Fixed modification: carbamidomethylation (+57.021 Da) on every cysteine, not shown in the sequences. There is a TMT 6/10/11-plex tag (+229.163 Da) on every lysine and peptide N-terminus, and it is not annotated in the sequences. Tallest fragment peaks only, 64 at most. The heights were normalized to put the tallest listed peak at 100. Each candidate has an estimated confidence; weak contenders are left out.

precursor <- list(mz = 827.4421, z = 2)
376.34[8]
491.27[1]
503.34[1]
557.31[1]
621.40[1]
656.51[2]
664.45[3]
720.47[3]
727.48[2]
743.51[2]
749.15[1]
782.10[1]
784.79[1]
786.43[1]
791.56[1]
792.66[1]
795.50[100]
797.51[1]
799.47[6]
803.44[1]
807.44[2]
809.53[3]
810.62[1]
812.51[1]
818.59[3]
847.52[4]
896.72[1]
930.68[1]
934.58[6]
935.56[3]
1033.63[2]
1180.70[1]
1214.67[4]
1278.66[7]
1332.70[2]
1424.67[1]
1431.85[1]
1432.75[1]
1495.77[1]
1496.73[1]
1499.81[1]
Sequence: PM(+15.99)FVSPCVDK
Chance of being right: 0.99
Modified residues: oxidation on M2
Intensity explained: 20%
Cleavages seen: 4 of 9
Protein match: Spliceosome associated factor 3, U4/U6 recycling protein (SART3, Q15020)
Residues: 774-783
Measured neutral mass: 1652.870 Da
Order not shown by the fragments: M2-V4, P6-D9
Fragment assignments: {"376.34": "y1", "664.45": "y9^2", "720.47": "b4", "807.44": "b5", "818.59": "prec-H2O^2", "847.52": "y5", "934.58": "y6", "935.56": "y6 iso1", "1278.66": "b9"}

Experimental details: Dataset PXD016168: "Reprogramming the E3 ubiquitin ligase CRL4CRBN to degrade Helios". The sample was obtained from Homo sapiens. Recorded for this sample: run type: fraction series; strain: Jurkat; material: cells; health: T-cell acute lymphoblastic leukemia cell line; time: 4 hours; tmt channels: vehicle (DMSO) x3, ALV1 1 µM, ALV2 1 µM; fraction: 22. The proteins had been digested by trypsin. Spectra from Orbitrap Fusion Lumos, fragmentation method CID. Low-resolution MS/MS; allow 0.5 m/z on fragment masses.